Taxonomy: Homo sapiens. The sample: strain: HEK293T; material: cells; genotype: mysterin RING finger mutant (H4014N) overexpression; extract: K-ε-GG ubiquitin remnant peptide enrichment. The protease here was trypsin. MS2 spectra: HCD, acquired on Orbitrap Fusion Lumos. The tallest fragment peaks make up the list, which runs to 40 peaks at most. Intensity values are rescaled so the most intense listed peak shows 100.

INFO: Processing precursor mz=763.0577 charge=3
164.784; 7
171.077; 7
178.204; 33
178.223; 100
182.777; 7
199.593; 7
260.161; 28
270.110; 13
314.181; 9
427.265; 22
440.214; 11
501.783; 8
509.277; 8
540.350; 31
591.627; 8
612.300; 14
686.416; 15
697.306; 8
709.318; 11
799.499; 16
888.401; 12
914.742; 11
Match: GPDGLTAFEATDNQAIK[GG]ALLQ [strong]
Molecular formula: C99H159N27O35; Calculated monoisotopic mass: 2286.1492 Da; Intensity explained: 42%; Protein match: Myotrophin (MTPN, P58546); Location: 98-118; Protein's organism: Homo sapiens; Measured neutral mass: 2286.151 Da; Residues whose order the peaks leave open: G1-D3, G4-L5, T6-A7, F8-E9, A10-A15, K17-L19, L20-Q21
Labelled peaks:
| m/z | ion |
|---|---|
| 540.350 | int(IK[GG]AL) |
| 260.161 | y2 |
| 427.265 | y7-17^2 |
| 799.499 | y6 |
| 686.416 | y5 |
| 612.300 | b7 |
| 270.110 | b3 |
| 888.401 | b9 |
| 440.214 | b5 |